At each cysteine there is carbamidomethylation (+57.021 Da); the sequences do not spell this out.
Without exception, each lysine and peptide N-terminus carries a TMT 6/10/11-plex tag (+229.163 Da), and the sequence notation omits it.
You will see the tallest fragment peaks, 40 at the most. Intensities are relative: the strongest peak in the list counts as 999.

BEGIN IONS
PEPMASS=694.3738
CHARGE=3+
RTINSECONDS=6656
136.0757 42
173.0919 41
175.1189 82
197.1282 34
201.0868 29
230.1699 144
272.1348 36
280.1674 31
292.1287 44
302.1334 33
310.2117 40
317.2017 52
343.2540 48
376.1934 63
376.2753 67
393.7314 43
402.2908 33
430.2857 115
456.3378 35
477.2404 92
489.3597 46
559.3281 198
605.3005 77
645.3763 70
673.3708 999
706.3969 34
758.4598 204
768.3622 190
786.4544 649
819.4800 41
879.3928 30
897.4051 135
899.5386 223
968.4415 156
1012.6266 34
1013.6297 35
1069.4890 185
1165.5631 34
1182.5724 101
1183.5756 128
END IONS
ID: SIENILLTAEYQTSNR, confident, 99%
PTMs: only the fixed ones
Elemental formula: C87[13C]4H150N23[15N]O31
Mass error: -0.4 ppm
Intensity explained: 90%
Backbone bonds with an ion: 14 of 15
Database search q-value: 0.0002
Protein: Sucrase-isomaltase, intestinal (Mgam, A0A571BF69)
Taxon: Mus musculus
Precursor neutral mass: 2080.100 Da
Specificity: one end was not made by the enzyme
Peak annotations: b4+ at 673.3708, b5+ at 786.4544, b6+ at 899.5386, a5+ at 758.4598, b3+ at 559.3281, y6+ at 768.3622, y9+ at 1069.4890, y8+ at 968.4415, cleaved tag at 230.1699, y7+ at 897.4051, y10+ iso1 at 1183.5756, b2+ at 430.2857, y10+ at 1182.5724, y4+ at 477.2404, y1+ at 175.1189, y5+ at 605.3005, a4+ at 645.3763, y3+ at 376.1934, b1+ at 317.2017, YQ internal at 292.1287, imm(Y) at 136.0757, TA internal at 173.0919, y2-NH3+ at 272.1348, b7+ iso1 at 1013.6297, b7+ at 1012.6266, TAE internal at 302.1334, a2+ at 402.2908, y7-H2O+ at 879.3928, AE internal at 201.0868

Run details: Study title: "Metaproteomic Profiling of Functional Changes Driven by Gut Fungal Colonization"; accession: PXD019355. The origin of the sample is Mus musculus. Sample conditions: material: jejunal tissue. The protease used was trypsin. Which instrument and fragmentation? Orbitrap Fusion Lumos and HCD.